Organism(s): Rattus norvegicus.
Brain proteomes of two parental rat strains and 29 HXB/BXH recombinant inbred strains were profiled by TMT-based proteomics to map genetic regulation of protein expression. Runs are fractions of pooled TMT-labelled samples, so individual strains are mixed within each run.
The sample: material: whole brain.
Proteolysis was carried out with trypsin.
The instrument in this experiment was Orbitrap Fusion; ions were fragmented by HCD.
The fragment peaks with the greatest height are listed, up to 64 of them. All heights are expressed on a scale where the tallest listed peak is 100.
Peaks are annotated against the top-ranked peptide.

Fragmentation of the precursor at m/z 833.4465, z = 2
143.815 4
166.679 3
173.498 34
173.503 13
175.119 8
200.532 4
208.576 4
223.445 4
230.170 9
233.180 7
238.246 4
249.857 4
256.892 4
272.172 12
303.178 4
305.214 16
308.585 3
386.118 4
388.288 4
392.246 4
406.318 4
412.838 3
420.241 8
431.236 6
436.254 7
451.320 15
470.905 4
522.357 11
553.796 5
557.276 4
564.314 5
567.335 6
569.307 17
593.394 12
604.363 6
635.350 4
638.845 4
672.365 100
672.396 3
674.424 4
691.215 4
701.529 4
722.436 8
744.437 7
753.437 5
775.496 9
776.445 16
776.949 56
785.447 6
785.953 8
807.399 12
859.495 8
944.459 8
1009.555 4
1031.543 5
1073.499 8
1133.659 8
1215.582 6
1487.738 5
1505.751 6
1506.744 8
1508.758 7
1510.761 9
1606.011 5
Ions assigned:
451.320  y1
522.357  y2
593.394  y3
722.436  y4
859.495  y5
1031.543  y7
436.254  b1
564.314  b2
635.350  b3
807.399  b5
944.459  b6
1073.499  b7
1215.582  b9
305.214  tag ion
Proposed peptide: [TMTpro]-MQAGDHEAAK[TMTpro]
Confidence: 99%
Molecular formula: C58[13C]14H118N16[15N]4O22S
Calculated monoisotopic mass: 1664.8801 Da
Intensity explained: 21%
Bonds covered: 8 of 9
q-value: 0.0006
Protein's organism: Rattus norvegicus
Stretches of unproven order: G4-D5